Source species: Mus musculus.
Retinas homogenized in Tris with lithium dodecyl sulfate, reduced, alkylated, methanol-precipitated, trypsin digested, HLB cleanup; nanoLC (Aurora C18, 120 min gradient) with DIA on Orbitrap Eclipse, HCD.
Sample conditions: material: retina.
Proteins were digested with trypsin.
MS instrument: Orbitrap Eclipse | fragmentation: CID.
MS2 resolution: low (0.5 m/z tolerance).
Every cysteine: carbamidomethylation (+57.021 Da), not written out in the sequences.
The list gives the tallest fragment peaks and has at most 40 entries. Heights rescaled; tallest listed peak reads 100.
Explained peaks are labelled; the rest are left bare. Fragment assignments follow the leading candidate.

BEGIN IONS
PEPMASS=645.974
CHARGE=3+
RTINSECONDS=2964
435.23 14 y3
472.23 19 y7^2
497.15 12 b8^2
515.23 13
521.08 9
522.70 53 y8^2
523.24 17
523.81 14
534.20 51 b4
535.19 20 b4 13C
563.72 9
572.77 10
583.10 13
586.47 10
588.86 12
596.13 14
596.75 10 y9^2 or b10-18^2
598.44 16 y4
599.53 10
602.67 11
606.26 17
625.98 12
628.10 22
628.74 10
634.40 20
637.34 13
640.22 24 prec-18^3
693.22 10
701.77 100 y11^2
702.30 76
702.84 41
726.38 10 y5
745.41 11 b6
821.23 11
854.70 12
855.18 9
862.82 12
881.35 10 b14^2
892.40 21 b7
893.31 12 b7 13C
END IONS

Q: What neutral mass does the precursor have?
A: 1934.900 Da, which is the difference m/z − 1.00728 multiplied by 3.

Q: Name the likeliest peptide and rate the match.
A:
1) LYEQPNFTGCQYFLR 99%